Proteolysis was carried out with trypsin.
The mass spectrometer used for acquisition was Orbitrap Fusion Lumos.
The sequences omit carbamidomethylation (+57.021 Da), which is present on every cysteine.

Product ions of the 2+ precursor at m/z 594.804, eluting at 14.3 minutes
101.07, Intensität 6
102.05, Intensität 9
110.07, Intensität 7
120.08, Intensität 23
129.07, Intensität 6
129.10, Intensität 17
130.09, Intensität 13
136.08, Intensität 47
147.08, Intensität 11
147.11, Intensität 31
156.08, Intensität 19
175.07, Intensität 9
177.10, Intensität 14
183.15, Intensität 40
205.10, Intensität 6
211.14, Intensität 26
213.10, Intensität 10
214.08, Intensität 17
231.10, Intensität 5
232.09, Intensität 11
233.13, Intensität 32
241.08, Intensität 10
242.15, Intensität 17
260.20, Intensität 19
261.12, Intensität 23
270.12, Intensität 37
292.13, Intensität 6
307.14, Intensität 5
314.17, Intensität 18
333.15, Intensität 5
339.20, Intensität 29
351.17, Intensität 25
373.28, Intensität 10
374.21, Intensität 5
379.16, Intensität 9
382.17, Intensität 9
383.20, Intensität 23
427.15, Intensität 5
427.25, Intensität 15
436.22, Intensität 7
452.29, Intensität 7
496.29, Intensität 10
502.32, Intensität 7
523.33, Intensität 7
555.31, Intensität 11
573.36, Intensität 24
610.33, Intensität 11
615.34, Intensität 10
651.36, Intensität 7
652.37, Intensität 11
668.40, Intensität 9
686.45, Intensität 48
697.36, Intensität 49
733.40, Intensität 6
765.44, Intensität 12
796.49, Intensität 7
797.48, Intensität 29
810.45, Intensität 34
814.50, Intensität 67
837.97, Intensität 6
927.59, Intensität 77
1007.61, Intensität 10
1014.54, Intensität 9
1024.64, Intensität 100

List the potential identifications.
SSGFLSNLLGGH
Confidence: 0.99

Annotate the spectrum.
110.07: H immonium, 120.08: F immonium, 147.08: a(2), 156.08: y(1), 175.07: b(2), 213.10: y(2), 214.08: b(3)-H2O, 232.09: b(3), 270.12: y(3), 292.13: int. SGF, 351.17: a(4), 379.16: b(4), 383.20: y(4), 496.29: y(5), 610.33: y(6), 697.36: y(7), 810.45: y(8), 1014.54: y(10)

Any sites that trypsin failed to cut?
Missed cleavages: none.

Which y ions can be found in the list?
y1, y2, y3, y4, y5, y6, y7, y8 and y10.

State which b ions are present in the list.
b2, b3 and b4.

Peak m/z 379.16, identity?
The peak at m/z 379.16 comes from b(4), that is, the first 4 residues (SSGF), charge 1+.